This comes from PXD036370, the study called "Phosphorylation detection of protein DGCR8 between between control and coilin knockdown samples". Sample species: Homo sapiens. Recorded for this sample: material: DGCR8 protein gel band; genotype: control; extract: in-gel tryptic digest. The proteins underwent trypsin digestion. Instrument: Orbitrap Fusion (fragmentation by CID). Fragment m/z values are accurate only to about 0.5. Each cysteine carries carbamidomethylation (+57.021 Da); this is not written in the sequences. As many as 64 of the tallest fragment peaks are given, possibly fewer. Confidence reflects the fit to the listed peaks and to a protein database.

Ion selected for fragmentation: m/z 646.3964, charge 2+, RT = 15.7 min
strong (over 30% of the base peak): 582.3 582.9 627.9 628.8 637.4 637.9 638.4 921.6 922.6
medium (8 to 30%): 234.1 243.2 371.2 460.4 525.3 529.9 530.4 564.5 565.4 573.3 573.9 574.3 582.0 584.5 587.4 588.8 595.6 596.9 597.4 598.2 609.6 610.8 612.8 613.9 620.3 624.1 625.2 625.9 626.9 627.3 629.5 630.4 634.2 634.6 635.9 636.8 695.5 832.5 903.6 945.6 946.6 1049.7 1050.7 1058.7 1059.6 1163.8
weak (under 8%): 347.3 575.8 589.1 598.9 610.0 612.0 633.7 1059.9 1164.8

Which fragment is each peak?
234.1: y2 +SK | 347.3: y3 +L | 460.4: y4 +I | 597.4: y5 +H | 921.6: y8 +PNL | 1049.7: y9 +K | 1163.8: y10 +N | 243.2: b2 +KN | 371.2: b3 +K | 582.3: b5 +PN | 695.5: b6 +L | 832.5: b7 +H | 945.6: b8 +I | 1058.7: b9 +L | 903.6: y8-H2O | 637.4: parent-H2O 2+ | 598.2: y5 isotope | 922.6: y8 isotope | 946.6: b8 isotope | 1050.7: y9 isotope | 1059.6: b9 isotope | 1164.8: y10 isotope

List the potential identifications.
KNKPNLHILSK (0.99)

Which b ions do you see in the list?
b2, b3, b5, b6, b7, b8 and b9.

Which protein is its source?
Microprocessor complex subunit DGCR8 (DGCR8, Q8WYQ5), residues 724 to 734.

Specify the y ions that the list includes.
y2, y3, y4, y5, y8, y9 and y10.

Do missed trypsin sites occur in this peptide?
Missed after K1; count 1.